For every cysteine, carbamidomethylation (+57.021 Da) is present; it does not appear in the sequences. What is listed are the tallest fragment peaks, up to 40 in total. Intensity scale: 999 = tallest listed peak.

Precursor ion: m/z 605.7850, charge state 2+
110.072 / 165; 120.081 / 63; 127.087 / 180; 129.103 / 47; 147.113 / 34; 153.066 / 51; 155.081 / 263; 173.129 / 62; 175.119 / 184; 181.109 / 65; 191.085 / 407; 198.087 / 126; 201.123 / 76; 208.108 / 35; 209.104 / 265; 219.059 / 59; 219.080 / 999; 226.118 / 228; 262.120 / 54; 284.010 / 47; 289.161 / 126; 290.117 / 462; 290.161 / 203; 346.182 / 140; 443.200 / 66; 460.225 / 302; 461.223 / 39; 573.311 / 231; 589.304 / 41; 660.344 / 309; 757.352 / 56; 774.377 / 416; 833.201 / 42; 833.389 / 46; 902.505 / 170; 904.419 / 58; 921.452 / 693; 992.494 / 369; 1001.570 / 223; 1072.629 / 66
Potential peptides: {"M(ox)AAFNSINGNR": 0.99}
Elemental formula: C49H79N17O17S
Calculated mass: 1209.5561 Da
Precursor error: -0.5 ppm
Intensity explained: 75%
Organism: Homo sapiens
Neutral mass: 1209.555 Da
Order taken from the database: M1-A2
Identified fragments: 175.12 -> y1 | 289.16 -> y2 | 346.18 -> y3 | 460.23 -> y4 | 573.31 -> y5 | 660.34 -> y6 | 774.38 -> y7 | 921.45 -> y8 | 992.49 -> y9 | 219.08 -> b2 | 290.12 -> b3 | 443.20 -> y4-NH3 | 757.35 -> y7-NH3 | 904.42 -> y8-NH3 | 155.08 -> b2-CH4SO | 226.12 -> b3-CH4SO | 191.09 -> a2 | 262.12 -> a3 | 173.13 -> internal SI-CO | 201.12 -> internal SI | 120.08 -> imm. F

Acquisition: The specimen is from Homo sapiens. Fragmentation type: HCD.